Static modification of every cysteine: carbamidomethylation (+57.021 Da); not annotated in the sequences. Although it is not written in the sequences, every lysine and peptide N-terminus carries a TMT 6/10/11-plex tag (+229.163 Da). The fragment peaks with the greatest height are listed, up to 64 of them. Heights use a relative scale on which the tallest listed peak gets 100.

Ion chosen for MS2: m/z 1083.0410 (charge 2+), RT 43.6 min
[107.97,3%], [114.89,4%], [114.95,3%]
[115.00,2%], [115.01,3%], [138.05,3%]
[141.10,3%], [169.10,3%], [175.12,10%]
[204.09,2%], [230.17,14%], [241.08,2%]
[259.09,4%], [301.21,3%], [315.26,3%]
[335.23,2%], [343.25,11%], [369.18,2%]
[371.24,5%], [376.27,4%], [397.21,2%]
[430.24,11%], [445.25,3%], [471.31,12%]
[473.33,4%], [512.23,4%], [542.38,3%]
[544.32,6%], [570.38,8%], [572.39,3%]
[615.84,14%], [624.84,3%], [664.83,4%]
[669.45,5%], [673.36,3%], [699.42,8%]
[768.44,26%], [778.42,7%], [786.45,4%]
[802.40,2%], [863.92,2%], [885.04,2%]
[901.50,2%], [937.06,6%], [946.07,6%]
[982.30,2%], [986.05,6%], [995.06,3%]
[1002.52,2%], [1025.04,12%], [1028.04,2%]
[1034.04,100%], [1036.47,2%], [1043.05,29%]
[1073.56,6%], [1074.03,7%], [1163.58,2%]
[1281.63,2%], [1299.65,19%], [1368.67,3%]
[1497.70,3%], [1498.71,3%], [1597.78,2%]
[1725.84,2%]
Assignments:
m/z 175.12: y1 +R
m/z 445.25: y4 +GNV
m/z 544.32: y5 +V
m/z 673.36: y6 +E
m/z 802.40: y7 +E
m/z 1002.52: y9 +TV
m/z 1073.56: y10 +A
m/z 1299.65: y12 +PE
m/z 343.25: b1 +L
m/z 471.31: b2 +Q
m/z 570.38: b3 +V
m/z 699.42: b4 +E
m/z 1281.63: y12-H2O
m/z 1368.67: y13-H3PO4
m/z 1497.70: y14-H3PO4
m/z 768.44: b5-H3PO4
m/z 315.26: a1
m/z 542.38: a3
m/z 1034.04: precursor-H3PO4²⁺
m/z 1074.03: precursor-H2O²⁺
m/z 241.08: internal EE-H2O
m/z 259.09: internal EE
m/z 230.17: tag ion
m/z 1498.71: y14-H3PO4 iso1
Interpretation: LQVES[Phospho]PEATVEEVGNVR
ID confidence: 99%
Other candidates: none in contention
Molecular formula: C86[13C]4H151N23[15N]O35P; Protein match: Pinin (pnn, Q66HU9); Protein positions: 416-432; Protein's organism: Danio rerio

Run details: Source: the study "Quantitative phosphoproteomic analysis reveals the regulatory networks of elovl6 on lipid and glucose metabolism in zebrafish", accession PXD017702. The sample material stems from Danio rerio. Protein cleavage by trypsin. Spectra from Q Exactive Plus, fragmentation method HCD.